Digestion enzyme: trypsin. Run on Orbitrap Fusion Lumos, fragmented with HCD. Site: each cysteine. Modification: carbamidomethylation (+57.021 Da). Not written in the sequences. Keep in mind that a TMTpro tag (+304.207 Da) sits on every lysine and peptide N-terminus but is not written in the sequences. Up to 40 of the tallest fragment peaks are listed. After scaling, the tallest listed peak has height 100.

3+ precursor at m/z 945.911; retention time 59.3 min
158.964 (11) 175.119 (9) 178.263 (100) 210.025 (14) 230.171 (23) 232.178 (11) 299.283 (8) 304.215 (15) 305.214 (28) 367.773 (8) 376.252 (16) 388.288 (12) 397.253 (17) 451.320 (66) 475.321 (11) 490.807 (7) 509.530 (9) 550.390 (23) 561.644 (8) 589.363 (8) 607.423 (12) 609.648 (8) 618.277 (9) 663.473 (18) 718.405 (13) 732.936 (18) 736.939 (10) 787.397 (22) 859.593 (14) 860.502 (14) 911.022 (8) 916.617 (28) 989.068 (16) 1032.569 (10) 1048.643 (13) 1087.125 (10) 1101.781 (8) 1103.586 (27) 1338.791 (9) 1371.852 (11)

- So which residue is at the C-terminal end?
  Lysine, i.e. K.

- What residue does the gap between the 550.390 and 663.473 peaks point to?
  Delta = 113.083; match: leucine or isoleucine (L/I) (residue mass 113.084).

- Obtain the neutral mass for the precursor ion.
  Taking the proton mass 1.00728 off the m/z and then multiplying by 3 gives 2834.711 Da.

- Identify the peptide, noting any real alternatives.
  AVNEAGVSKPSATVGPVIVK
Reliability: 99%
Lower-ranked matches: -

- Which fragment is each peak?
  451.32 y1; 550.39 y2; 663.47 y3; 859.59 y5; 916.62 y6; 1371.85 y11; 376.25 b1; 475.32 b2; 589.36 b3; 718.41 b4; 1032.57 b8; 732.94 b9^2; 860.50 b12^2; 911.02 b13^2; 989.07 b15^2; 1087.13 b17^2; 305.21 whole tag

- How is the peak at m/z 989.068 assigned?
  Ion: b15^2. m/z: 989.068. Corresponds to the first 15 residues (AVNEAGVSKPSATVG), charge 2+.

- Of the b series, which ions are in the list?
  b1, b2, b3, b4, b8, b9, b12, b13, b15 and b17.

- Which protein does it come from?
  Titin (Ttn, A2ASS6), residues 17882 to 17901.

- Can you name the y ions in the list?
  y1, y2, y3, y5, y6 and y11.